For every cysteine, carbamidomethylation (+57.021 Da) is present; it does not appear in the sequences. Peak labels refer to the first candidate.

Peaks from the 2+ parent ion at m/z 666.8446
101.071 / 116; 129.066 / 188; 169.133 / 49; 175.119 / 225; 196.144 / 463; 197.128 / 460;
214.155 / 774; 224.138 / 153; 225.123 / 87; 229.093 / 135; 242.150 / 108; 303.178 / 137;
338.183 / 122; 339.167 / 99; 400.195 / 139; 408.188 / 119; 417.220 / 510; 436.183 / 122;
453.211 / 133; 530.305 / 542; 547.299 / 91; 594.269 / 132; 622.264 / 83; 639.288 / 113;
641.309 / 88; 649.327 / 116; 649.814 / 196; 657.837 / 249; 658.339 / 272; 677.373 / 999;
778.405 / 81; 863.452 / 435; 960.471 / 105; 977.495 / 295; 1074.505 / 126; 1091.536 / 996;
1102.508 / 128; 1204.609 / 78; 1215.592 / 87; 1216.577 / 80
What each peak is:
101.071: a1
175.119: y1
214.155: a2
224.138: b2-H2O
225.123: b2-NH3
229.093: int(NN)
242.150: b2
303.178: y2
338.183: b3-H2O
339.167: b3-NH3
400.195: y3-NH3
417.220: y3
453.211: b4-NH3
530.305: y4
639.288: b5-NH3
657.837: p-H2O^2
658.339: p-H2O^2 iso1
677.373: y5
863.452: y6
960.471: y7-NH3
977.495: y7
1074.505: y8-NH3
1091.536: y8
Candidate: QINNWFINQR (almost certain, 99%)
Molecular formula: C60H89N19O16 | Calculated monoisotopic mass: 1331.6735 Da | Mass error: +0.9 ppm | Explained intensity: 73% | Cleavages seen: 8 of 9 | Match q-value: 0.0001 | Observed mass: 1331.675 Da | Stretches of unproven order: Q1-I2

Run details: Proteolysis was carried out with trypsin. The mass spectrometer was Q Exactive.